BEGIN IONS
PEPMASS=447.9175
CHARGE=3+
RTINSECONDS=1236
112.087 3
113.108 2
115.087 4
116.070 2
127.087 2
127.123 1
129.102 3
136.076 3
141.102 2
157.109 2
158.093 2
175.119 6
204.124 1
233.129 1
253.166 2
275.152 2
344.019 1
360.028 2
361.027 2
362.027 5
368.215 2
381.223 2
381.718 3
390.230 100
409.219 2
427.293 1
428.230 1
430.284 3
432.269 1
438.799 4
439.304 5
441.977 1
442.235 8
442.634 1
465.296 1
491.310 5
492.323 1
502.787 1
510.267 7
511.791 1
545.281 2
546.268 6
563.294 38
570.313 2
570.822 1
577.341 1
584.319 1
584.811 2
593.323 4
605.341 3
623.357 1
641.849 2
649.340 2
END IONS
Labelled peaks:
112.087,imm R-NH3
136.076,imm Y
157.109,y1-H2O
158.093,y1-NH3
175.119,y1
381.223,y6-H2O 2+
381.718,y6-NH3 2+
390.230,y6 2+
409.219,y3
502.787,b8 2+
510.267,y4
511.791,y8 2+
545.281,b4-H2O
546.268,b4-NH3
563.294,b4
584.319,b9 2+
584.811,y9-NH3 2+
593.323,y9 2+
649.340,y5-NH3
ID: RYKDLRTAYR (almost certain)
Precursor mass error: -0.5 ppm | Share of listed intensity explained: 70% | From protein: Transcription elongation factor SPT6 (SUPT6H, Q7KZ85) | Stretches of unproven order: K3-D4, L5-R6

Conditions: Sample species: Homo sapiens. Experimental condition: strain: BT245; material: cells; genotype: H3K27M knockout (mutant H3F3A allele disrupted); health: diffuse midline glioma, H3K27-altered; treatment: untreated; medium: tumour stem medium; extract: HLA class I immunoprecipitation (W6/32). Digestion enzyme: none used. Peptides were fragmented with HCD and the spectra were recorded on Orbitrap Exploris 480.